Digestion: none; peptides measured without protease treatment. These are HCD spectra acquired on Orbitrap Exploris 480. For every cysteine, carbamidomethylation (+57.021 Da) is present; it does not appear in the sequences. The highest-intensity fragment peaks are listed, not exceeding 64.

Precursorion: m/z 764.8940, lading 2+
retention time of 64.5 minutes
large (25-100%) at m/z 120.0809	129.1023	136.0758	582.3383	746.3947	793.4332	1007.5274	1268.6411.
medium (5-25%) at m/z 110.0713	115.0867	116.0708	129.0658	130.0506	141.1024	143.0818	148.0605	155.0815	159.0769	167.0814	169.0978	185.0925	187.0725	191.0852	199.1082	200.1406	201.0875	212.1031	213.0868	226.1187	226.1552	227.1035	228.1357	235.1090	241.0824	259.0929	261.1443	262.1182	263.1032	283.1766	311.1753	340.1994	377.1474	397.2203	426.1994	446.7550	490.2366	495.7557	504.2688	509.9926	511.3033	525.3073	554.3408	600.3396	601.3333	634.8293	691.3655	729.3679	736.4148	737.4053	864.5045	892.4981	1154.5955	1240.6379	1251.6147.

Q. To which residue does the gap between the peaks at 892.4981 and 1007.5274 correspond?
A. The gap is 115.0293, which matches aspartate (D), residue mass 115.0269.

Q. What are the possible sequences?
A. GPRISAPNVDFNLE (confident)

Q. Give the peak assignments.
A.
  120.08 imm(F)
  130.05 y1-H2O
  141.10 int(AP-CO)
  148.06 y1
  155.08 b2
  159.08 int(SA)
  169.10 int(AP)
  200.14 int(NL-CO)
  212.10 int(PN)
  228.14 int(NL)
  235.11 int(DF-CO)
  261.14 y2
  262.12 int(FN)
  263.10 int(DF)
  340.20 b7^2
  377.15 int(DFN)
  397.22 b8^2
  426.20 int(PNVD)
  446.76 b9^2
  495.76 b10-NH3^2
  504.27 b10^2
  511.30 b5
  554.34 a6
  582.34 b6
  634.83 b12^2
  691.37 b13^2
  793.43 b8
  864.50 a9
  892.50 b9
  1007.53 b10
  1154.60 b11
  1240.64 a12
  1251.61 b12-NH3
  1268.64 b12